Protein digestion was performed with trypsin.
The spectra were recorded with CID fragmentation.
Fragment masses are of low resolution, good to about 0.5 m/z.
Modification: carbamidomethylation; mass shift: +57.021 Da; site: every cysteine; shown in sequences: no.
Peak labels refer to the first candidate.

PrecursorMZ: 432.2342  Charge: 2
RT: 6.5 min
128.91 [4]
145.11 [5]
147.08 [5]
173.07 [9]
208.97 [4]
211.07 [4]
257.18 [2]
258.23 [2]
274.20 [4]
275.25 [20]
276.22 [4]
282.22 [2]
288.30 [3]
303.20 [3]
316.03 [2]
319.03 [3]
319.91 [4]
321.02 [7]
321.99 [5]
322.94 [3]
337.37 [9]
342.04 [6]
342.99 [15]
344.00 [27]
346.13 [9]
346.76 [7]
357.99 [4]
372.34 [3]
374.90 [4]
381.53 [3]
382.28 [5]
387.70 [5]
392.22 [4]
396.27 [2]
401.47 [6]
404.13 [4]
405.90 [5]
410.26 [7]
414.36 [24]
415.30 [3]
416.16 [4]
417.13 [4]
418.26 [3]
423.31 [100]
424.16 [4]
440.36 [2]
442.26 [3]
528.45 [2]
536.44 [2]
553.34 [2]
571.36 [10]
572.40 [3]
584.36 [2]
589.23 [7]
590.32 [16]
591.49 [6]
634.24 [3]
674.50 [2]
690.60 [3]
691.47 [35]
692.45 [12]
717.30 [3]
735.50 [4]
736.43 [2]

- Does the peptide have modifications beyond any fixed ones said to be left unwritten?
  No, there is none to report.

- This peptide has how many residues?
  7 residues long.

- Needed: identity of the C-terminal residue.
  The residue is lysine (K).

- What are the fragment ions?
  {"y1 +K": 147.08, "y2 +K": 275.25, "y4 +WE": 590.32, "y5 +T": 691.47, "y5^2+": 346.13, "b2 +TA": 173.07, "b3 +T": 274.20, "b5 +WE": 589.23, "b6 +K": 717.30, "y5-H2O^2+": 337.37, "b4-H2O": 442.26, "b5-H2O": 571.36, "a2": 145.11, "p-H2O^2+": 423.31, "b5-H2O iso1": 572.40, "y4 iso1": 591.49, "y5 iso1": 692.45}

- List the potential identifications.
  1. TATWEKK | 99%

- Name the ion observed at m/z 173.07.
  The ion observed at m/z 173.07 is b2. It represents the first 2 residues (TA), charge 1+.